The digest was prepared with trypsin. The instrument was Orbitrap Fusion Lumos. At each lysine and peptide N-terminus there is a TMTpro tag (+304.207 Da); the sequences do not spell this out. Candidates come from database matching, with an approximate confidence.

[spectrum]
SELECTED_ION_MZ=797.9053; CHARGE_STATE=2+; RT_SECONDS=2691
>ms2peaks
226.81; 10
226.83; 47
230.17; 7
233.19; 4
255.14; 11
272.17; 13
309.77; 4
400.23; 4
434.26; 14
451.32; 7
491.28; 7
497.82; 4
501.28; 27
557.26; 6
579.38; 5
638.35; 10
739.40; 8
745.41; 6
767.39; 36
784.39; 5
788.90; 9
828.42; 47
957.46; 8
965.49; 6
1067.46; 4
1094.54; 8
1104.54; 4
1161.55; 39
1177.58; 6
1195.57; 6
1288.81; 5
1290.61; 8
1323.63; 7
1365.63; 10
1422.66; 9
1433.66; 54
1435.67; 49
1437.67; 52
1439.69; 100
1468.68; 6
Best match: EGFQ(deam)PTETQPR
Certainty: very strong
Formula: C63[13C]7H108N16[15N]2O24 | Cleavages seen: 8 of 10 | Precursor neutral mass: 1593.796 Da
Identified fragments: 255.14: y2-NH3; 272.17: y2; 400.23: y3; 434.26: b1; 491.28: b2; 501.28: y4; 557.26: int. PTETQ; 638.35: b3; 739.40: a4; 767.39: b4; 788.90: prec-H2O++; 828.42: y7; 957.46: y8; 965.49: b6; 1094.54: b7; 1104.54: y9; 1161.55: y10; 1177.58: b8-H2O; 1195.57: b8; 1323.63: b9